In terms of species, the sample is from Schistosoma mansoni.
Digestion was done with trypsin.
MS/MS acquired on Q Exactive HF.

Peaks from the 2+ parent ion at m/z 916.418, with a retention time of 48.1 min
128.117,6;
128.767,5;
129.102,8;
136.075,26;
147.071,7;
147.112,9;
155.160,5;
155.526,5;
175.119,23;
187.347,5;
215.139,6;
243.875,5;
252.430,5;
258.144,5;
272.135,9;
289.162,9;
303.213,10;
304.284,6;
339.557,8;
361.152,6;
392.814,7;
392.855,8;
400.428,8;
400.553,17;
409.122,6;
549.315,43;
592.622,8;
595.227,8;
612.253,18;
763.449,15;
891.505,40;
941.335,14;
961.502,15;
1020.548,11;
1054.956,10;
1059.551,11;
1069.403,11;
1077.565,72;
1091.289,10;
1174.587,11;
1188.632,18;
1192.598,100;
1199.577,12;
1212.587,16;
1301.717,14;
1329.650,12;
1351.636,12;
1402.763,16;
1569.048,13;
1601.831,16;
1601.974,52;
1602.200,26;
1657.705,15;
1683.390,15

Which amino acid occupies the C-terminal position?
Arginine, symbol R.

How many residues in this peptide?
The peptide has 15 residues.

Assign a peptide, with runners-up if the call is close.
[Gln->pyro-Glu]-QNYNHDGEQTIFINR (confidence 0.99)

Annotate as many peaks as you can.
immonium Y	136.075
y1	175.119
int TI	215.139
y2-NH3	272.135
y2	289.162
a3	361.152
y4	549.315
y6	763.449
y7	891.505
b8	941.335
y8	1020.548
y9-H2O	1059.551
b9	1069.403
y9	1077.565
y10-H2O	1174.587
y10	1192.598
y11	1329.650
b14	1657.705